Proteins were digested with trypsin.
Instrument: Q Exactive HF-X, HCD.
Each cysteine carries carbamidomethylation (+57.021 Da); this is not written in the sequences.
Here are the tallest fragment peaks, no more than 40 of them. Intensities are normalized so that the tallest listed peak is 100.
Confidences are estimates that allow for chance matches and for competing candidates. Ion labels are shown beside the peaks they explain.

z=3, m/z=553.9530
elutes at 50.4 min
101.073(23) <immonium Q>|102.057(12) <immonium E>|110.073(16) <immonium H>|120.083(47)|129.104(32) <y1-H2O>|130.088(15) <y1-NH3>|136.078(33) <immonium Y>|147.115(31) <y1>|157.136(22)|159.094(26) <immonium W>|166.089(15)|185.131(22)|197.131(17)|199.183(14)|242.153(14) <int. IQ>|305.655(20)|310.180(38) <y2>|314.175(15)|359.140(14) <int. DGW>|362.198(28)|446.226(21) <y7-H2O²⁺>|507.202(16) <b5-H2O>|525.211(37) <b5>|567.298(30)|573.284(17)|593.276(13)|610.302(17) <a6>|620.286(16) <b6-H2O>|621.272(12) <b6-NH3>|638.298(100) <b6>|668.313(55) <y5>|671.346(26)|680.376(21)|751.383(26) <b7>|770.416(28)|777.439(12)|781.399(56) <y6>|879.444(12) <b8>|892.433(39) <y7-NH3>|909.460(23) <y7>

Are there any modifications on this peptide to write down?
No, none to report.

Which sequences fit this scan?
GNHSELIQLDGWYK, high

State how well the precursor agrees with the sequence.
The calculated m/z comes out at 553.9424, for an error of +19.2 ppm.

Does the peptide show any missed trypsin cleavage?
No missed sites.